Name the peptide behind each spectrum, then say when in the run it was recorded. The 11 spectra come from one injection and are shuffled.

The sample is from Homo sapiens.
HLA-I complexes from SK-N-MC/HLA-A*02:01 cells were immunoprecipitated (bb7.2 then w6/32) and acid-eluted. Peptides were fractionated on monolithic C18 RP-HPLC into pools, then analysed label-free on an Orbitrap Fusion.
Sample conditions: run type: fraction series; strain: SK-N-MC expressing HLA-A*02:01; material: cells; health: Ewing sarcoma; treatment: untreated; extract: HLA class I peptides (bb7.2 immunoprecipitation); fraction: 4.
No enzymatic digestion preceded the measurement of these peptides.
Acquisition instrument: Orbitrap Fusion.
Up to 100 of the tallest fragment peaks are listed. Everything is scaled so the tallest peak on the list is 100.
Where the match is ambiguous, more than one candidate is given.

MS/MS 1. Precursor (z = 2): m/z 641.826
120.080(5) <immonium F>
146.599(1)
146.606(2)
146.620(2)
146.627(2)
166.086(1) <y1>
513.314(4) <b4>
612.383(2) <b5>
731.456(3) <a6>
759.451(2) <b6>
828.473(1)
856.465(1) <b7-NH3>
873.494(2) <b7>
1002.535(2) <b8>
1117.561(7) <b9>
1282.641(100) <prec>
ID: RLKDVFNEDF
Match confidence: 99%
RT: 66.7 min

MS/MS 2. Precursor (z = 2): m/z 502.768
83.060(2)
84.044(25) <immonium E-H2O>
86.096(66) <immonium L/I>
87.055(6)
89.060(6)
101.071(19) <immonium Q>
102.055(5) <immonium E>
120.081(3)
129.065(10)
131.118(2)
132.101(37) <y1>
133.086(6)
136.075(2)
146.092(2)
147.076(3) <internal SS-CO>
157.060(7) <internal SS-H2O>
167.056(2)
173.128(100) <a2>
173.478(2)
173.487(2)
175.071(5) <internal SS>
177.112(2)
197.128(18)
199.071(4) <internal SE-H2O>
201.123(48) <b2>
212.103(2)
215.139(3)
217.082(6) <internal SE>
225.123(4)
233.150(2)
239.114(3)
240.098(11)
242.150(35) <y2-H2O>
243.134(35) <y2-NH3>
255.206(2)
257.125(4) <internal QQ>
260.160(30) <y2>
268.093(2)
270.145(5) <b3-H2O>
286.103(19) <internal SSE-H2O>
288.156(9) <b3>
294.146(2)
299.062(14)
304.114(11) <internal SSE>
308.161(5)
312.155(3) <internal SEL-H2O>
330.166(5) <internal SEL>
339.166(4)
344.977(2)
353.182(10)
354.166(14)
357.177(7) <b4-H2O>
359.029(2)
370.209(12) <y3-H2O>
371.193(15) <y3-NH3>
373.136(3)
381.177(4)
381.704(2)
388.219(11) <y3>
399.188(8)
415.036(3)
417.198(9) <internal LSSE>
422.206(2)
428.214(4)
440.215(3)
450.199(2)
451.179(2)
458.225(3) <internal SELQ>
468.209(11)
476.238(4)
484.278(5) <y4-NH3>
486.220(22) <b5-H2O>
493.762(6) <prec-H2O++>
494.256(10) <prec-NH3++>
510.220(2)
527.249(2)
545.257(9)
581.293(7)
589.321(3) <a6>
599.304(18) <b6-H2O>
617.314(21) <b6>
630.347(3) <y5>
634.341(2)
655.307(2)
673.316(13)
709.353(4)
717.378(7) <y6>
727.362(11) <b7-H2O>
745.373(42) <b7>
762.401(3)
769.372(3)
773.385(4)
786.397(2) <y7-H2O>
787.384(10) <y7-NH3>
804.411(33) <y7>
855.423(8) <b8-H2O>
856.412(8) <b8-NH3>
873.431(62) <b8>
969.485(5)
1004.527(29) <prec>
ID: SLSSELQQL
Match confidence: 99%
RT: 79.4 min

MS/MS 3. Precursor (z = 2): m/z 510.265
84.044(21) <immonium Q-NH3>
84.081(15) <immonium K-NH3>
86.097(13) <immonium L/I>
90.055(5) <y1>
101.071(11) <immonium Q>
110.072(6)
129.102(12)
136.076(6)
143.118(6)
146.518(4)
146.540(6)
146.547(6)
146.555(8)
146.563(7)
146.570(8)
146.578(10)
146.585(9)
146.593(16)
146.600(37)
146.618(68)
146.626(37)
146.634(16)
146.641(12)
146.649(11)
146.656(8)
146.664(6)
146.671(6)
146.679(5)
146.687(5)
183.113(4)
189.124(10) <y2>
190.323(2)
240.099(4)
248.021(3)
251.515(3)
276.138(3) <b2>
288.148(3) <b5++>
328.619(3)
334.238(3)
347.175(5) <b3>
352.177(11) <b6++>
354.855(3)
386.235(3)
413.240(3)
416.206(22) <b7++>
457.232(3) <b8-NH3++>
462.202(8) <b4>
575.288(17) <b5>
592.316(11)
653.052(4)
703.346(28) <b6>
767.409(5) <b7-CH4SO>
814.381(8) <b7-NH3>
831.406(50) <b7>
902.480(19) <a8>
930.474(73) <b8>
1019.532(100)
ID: KM[Oxidation]ADLQQVA
Match confidence: 99%
RT: 30.1 min

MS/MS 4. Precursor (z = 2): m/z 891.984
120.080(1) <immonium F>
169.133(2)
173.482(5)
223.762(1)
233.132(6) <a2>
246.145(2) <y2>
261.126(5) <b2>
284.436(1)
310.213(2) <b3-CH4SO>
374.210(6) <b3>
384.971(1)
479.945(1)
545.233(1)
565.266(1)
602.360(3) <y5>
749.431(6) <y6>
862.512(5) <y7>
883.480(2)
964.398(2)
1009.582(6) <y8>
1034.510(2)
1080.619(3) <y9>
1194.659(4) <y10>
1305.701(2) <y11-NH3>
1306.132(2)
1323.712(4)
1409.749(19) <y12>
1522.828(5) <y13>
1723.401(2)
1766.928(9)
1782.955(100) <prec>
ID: M[Oxidation]LLSQNAFIFRSLNL
Match confidence: 99%
RT: 102.1 min

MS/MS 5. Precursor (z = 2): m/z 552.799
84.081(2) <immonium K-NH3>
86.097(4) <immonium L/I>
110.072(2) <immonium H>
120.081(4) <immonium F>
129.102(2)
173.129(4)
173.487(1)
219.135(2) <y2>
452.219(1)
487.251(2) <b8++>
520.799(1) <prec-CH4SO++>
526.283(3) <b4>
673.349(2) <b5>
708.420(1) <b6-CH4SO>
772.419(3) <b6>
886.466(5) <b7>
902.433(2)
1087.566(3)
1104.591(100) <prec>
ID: KLM[Oxidation]HFVNSL
Match confidence: 99%
RT: 48.9 min

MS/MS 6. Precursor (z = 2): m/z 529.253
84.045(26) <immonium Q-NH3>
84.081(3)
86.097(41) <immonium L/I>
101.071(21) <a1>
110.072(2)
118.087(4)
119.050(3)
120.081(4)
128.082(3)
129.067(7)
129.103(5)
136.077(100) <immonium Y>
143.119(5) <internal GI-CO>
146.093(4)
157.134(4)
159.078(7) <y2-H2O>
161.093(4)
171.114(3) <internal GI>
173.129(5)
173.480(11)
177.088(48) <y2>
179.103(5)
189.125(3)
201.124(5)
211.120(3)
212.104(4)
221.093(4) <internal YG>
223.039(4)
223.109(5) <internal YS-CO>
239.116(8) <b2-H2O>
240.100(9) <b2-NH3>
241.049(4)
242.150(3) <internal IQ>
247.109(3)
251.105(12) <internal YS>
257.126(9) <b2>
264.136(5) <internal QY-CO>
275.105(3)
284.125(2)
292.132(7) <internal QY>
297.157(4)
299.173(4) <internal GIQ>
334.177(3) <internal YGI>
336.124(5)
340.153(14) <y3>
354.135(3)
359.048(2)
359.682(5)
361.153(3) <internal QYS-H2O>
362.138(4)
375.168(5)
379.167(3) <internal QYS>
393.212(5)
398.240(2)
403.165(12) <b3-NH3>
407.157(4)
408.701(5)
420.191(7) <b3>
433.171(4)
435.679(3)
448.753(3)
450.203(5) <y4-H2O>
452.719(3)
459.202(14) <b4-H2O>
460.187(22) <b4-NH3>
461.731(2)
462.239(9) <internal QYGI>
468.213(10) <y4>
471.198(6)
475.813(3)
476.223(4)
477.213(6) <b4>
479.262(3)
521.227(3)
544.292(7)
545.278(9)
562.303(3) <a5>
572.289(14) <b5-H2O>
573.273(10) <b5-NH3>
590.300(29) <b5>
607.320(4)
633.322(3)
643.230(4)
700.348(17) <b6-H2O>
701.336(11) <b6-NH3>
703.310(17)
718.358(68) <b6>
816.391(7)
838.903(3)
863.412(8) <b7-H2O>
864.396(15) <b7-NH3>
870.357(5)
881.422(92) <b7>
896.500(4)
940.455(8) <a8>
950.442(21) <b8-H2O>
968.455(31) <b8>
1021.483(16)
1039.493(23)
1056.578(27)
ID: QQYGIQYSA
Match confidence: 99%
RT: 54.3 min

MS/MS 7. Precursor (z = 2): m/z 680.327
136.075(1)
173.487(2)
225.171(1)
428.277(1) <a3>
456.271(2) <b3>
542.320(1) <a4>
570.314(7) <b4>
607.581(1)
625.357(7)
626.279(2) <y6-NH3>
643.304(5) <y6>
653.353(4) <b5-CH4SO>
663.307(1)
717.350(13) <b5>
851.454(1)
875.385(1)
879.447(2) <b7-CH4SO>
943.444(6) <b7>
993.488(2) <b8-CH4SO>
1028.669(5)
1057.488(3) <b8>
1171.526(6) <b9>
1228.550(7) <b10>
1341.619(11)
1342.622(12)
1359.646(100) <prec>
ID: RLWNM[Oxidation]PENNGL
Match confidence: 99%
RT: 58.3 min

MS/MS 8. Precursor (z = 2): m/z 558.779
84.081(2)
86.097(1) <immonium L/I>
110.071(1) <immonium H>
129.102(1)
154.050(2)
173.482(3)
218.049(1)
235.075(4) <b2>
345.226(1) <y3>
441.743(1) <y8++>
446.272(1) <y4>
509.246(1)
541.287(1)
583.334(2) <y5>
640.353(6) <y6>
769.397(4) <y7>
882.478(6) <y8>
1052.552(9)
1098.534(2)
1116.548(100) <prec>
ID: SM[Oxidation]LEGHTARV
Match confidence: 99%
RT: 23.4 min

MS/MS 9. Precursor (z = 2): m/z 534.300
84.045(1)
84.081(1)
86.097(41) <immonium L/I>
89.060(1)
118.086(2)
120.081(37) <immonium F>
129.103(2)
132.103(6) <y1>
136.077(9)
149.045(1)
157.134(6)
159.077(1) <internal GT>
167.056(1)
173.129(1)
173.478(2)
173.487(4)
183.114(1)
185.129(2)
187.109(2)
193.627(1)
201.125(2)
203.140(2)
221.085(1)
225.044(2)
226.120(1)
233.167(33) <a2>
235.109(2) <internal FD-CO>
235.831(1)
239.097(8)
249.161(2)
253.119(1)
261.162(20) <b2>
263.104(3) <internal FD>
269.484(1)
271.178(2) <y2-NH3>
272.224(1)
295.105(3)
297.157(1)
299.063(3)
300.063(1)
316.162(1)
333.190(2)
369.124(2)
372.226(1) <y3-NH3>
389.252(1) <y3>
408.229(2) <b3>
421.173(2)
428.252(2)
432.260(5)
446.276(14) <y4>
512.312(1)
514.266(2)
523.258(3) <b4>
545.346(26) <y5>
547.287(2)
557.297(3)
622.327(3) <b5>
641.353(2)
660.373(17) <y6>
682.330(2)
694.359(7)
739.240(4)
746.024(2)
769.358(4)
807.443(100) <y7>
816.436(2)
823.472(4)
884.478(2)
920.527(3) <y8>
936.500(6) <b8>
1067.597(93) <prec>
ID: FIFDVGTRL
Match confidence: 99%
RT: 86.7 min

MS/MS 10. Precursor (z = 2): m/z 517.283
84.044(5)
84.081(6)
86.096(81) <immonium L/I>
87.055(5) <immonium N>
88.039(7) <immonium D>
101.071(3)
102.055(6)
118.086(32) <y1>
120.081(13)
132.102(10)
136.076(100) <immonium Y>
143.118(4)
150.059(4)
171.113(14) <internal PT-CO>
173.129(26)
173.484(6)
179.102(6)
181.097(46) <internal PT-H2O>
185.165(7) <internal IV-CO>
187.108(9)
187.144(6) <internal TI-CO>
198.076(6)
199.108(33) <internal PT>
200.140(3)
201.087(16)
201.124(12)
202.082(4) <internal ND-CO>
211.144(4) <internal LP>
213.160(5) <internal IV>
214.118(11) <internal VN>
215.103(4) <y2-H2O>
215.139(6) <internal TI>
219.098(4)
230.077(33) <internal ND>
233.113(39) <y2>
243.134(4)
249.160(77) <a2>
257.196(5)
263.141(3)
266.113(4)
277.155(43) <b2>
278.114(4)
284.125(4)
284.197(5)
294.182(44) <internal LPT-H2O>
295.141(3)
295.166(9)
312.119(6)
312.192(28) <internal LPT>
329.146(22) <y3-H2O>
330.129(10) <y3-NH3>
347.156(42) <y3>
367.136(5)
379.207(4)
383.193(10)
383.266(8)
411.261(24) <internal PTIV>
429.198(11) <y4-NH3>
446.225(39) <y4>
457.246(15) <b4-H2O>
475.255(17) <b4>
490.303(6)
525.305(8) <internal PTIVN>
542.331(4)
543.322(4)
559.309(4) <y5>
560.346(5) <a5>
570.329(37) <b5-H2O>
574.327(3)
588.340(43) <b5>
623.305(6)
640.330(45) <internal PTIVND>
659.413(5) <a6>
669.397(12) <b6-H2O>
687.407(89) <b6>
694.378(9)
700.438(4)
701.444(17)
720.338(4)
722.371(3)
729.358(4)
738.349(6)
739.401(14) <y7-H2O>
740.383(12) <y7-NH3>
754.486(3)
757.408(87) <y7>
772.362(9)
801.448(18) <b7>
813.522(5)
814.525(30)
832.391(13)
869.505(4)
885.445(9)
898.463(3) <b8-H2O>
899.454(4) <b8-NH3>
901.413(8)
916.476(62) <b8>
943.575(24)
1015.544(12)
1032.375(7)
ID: YLPTIVNDV
Match confidence: 99%
RT: 83.6 min

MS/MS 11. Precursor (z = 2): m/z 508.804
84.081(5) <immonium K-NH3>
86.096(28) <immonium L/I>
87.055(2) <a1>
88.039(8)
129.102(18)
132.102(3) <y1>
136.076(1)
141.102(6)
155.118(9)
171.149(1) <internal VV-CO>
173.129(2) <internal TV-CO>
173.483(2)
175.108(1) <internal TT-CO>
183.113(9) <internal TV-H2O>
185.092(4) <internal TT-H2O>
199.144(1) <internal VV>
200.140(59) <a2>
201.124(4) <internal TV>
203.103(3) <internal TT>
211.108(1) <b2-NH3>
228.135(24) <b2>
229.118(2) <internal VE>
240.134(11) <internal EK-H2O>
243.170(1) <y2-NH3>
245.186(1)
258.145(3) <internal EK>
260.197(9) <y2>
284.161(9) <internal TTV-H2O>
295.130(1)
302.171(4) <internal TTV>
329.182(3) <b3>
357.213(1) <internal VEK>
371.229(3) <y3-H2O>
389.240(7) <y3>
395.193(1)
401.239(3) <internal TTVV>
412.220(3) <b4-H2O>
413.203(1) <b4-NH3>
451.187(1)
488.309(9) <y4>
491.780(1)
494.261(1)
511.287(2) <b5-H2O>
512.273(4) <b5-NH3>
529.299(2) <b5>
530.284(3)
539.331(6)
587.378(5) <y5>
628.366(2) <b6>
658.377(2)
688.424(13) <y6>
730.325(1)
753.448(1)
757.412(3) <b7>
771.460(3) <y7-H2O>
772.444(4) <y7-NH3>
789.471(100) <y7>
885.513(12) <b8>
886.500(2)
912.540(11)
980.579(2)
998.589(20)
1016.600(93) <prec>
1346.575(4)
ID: NITTVVEKL
Match confidence: 99%
RT: 64.5 min